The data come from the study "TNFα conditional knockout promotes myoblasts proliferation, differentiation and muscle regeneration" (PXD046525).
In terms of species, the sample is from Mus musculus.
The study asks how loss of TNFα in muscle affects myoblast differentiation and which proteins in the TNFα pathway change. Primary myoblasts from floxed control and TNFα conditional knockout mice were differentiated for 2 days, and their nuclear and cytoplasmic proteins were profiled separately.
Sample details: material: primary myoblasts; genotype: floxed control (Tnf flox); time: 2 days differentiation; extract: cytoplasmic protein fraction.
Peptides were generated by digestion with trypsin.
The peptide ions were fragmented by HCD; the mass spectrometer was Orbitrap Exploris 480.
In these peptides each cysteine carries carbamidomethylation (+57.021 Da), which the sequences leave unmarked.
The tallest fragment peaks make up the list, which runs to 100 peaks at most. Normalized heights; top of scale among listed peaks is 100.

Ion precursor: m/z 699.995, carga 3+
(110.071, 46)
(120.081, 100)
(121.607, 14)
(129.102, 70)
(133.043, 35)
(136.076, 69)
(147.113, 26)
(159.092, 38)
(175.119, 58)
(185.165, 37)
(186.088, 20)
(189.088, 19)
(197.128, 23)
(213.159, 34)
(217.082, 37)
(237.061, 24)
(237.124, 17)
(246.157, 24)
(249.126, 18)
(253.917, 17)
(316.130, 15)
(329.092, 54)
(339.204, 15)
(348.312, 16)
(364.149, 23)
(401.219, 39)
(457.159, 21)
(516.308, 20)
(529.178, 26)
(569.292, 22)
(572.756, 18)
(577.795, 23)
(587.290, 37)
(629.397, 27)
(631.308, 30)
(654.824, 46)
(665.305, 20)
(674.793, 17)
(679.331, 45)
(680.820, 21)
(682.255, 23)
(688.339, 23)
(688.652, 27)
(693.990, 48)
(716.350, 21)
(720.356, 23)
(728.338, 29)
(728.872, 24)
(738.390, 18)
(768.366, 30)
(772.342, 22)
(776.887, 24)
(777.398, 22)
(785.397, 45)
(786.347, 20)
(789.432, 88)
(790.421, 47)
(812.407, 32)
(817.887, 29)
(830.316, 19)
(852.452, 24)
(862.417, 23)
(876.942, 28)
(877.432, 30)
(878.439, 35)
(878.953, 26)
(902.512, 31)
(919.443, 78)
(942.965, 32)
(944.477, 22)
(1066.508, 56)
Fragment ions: {"y1": 175.119, "y3": 401.219, "y4": 587.290, "y6": 862.417, "y7": 919.443, "y8": 1066.508, "y10++": 654.824, "y11++": 720.356, "y12++": 776.887, "y13++": 812.407, "y14++": 876.942, "b2": 186.088, "y4-H2O": 569.292, "y12-NH3++": 768.366, "b3-NH3": 329.092, "b4-H2O": 457.159, "b5-NH3": 529.178, "precursor-H2O+++": 693.990, "immonium F": 120.081, "immonium C(cam)": 133.043, "immonium W": 159.092}
First choice: QGCEALMNKFGFQWPER
Posterior probability: 0.99
Could also be: none
Formula: C93H136N26O26S2
Theoretical neutral mass: 2096.9561 Da
Intensity explained: 37%
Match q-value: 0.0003